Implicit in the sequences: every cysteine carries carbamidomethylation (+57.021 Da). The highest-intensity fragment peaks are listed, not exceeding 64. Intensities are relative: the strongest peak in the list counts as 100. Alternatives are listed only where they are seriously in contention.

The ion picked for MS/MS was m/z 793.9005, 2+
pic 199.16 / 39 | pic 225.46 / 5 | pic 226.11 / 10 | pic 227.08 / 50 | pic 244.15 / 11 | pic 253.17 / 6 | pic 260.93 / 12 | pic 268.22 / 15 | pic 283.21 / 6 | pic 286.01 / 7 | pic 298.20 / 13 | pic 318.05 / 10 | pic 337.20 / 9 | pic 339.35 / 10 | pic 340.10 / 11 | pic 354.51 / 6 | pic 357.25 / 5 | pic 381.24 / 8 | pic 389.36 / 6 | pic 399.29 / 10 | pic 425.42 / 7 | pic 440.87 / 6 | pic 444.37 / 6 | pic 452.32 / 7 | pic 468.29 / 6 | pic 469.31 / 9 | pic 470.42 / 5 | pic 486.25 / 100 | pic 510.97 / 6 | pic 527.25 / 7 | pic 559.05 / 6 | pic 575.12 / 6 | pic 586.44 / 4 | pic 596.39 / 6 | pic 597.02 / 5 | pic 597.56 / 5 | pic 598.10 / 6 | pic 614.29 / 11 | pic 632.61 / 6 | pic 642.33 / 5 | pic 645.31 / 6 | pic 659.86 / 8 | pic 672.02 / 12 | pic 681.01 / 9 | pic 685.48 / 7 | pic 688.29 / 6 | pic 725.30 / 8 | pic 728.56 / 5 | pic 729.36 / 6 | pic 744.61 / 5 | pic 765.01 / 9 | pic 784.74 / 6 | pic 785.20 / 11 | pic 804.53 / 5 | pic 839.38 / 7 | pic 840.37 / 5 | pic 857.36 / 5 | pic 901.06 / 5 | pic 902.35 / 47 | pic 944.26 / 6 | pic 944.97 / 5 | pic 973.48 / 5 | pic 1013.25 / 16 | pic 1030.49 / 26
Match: LLATASQCQQPAGNK (99%)
Calculated monoisotopic mass: 1585.7882 Da; Precursor error: -1.1 ppm; Explained intensity: 59%; Bond coverage: 8 of 14; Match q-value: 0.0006; From protein: Adenylyl cyclase-associated protein 1 (Cap1, P40124); Location: 85-99; Species: Mus musculus; Stretches of unproven order: A5-S6, C8-Q9, P11-A12, G13-K15
Annotated peaks: 199.16 -> a2, 227.08 -> b2, 244.15 -> y2-NH3, 298.20 -> b3, 318.05 -> y3, 381.24 -> b4-H2O, 399.29 -> b4, 452.32 -> b5-H2O, 468.29 -> y5-H2O, 469.31 -> y5-NH3, 486.25 -> y5, 596.39 -> y6-H2O, 614.29 -> y6, 645.31 -> y12^2, 672.02 -> y13-H2O^2, 681.01 -> y13^2, 685.48 -> b7, 725.30 -> y7-NH3, 785.20 -> p-H2O^2, 902.35 -> y8, 973.48 -> b9, 1030.49 -> y9

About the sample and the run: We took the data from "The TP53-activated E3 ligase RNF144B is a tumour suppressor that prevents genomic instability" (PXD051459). The sample material stems from Mus musculus. Sample conditions: material: oncogene-expressing (E1A, HRas G12V) mouse embryonic fibroblasts; genotype: Rnf144b knockdown (shRNA); medium: DMEM with 10% FBS. Enzyme: trypsin. Which instrument and fragmentation? Orbitrap Eclipse and HCD. Fragment m/z values are accurate only to about 0.5.